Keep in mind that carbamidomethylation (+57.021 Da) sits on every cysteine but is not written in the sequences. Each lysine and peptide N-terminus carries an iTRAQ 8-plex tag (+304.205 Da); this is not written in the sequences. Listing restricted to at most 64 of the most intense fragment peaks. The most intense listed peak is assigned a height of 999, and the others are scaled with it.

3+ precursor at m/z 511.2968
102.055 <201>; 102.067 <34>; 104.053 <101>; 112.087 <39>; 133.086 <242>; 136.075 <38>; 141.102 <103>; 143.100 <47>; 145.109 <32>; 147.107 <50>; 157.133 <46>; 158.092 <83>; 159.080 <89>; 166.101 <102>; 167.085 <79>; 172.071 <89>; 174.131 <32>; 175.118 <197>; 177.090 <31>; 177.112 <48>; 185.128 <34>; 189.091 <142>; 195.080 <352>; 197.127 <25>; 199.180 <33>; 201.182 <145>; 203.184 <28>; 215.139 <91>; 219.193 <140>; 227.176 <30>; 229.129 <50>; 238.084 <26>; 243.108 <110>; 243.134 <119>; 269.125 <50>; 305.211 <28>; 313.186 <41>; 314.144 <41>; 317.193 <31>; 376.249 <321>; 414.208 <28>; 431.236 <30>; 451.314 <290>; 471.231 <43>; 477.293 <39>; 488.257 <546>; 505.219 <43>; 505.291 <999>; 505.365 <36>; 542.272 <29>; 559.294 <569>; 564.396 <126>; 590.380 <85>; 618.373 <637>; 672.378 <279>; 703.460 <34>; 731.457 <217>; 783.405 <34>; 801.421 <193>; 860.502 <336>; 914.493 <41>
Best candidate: AEILELAGNAAR - confident, 99%
Modified residues: only the fixed ones
Elemental formula: C59[13C]7H114N19[15N]O21
Precursor mass error: +0.9 ppm
Backbone bonds with an ion: 10 of 11
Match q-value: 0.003
Protein: Histone H2A (A0A068L824)
Residues: 61-72
Observed mass: 1530.869 Da
Stretches of unproven order: none
Annotated peaks:
  102.055 immonium E
  112.087 immonium R-NH3
  157.133 internal LA-CO
  158.092 y1-NH3
  172.071 internal GN
  175.118 y1
  185.128 internal LA
  199.180 internal IL-CO
  215.139 internal EI-CO
  227.176 internal IL
  229.129 y2-NH3
  243.108 internal AGN
  243.134 internal EI
  305.211 intact tag
  314.144 internal AGNA
  317.193 y3
  376.249 b1
  414.208 y4-NH3
  431.236 y4
  471.231 y5-NH3
  477.293 a2
  488.257 y5
  505.291 b2
  542.272 y6-NH3
  559.294 y6
  590.380 a3
  618.373 b3
  672.378 y7
  703.460 a4
  731.457 b4
  783.405 y8-H2O
  801.421 y8
  860.502 b5

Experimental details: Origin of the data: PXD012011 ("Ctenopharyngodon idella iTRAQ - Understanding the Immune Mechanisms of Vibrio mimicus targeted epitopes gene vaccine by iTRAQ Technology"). The biological material was derived from Ctenopharyngodon idella. The peptides come from proteins digested with trypsin. Instrument for these spectra: Q Exactive.